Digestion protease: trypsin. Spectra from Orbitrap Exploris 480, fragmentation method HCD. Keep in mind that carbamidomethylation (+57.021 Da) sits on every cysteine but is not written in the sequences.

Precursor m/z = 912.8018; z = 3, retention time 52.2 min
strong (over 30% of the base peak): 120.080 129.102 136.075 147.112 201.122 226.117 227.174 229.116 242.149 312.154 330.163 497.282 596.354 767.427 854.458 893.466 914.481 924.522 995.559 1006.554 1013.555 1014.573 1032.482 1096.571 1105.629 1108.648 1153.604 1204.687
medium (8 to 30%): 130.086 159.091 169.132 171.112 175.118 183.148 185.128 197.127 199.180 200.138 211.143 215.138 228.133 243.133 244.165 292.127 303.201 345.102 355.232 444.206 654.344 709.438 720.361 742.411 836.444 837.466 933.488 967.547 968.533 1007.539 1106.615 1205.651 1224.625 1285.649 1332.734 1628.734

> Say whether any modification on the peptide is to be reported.
The answer is no.

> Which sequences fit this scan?
KADEPLLSLEGMDNDLASQLVGHGVK
Match confidence: 0.99

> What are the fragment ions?
y1-H2O at 129.102; y1-NH3 at 130.086; y1 at 147.112; b2 at 200.138; y3 at 303.201; internal DND at 345.102; b4 at 444.206; y5 at 497.282; y6 at 596.354; b6 at 654.344; y7 at 709.438; b7 at 767.427; b8-H2O at 836.444; b8 at 854.458; y9 at 924.522; b9 at 967.547; y10 at 995.559; b10 at 1096.571; y11 at 1108.648; b11 at 1153.604; y12-H2O at 1205.651; b15 at 1628.734
Another precursor seems to contribute: DLTYQVVLGEYNLAVK (2+), giving b2 at 229.116; b3 at 330.163; y8 at 893.466; y9 at 1006.554; y11 at 1204.687